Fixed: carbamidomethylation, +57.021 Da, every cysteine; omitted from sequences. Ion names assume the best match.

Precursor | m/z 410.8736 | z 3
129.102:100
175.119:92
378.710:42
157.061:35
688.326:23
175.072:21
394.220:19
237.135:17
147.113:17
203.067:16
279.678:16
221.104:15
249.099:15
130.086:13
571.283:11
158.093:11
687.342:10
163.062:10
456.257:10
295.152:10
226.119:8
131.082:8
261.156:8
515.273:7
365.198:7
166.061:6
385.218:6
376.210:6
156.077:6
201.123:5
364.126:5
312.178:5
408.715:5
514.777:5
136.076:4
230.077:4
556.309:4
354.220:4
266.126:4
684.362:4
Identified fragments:
147.113  y1+
261.156  y2+
131.082  y2++
687.342  y6+
514.777  y10++
203.067  b2+
129.102  y1-H2O+
130.086  y1-NH3+
175.072  a2+
Assignment: SDGGVKPQSNNK (0.90)
PTMs: none
Chemical formula: C49H83N17O20
Calculated monoisotopic mass: 1229.6000 Da
Precursor error: -0.9 ppm
Intensity explained: 32%
Species: Homo sapiens
Order not fixed by the main ion series: S1-D2, G3-K6, P7-N10

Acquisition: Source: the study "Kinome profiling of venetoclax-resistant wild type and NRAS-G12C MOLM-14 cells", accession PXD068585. The sample material stems from Homo sapiens. The sample: strain: MOLM-14; material: cells; genotype: NRAS G12C; extract: multiplexed kinase inhibitor bead enrichment. Peptides were generated by digestion with trypsin. Data were collected with HCD fragmentation on Q Exactive HF.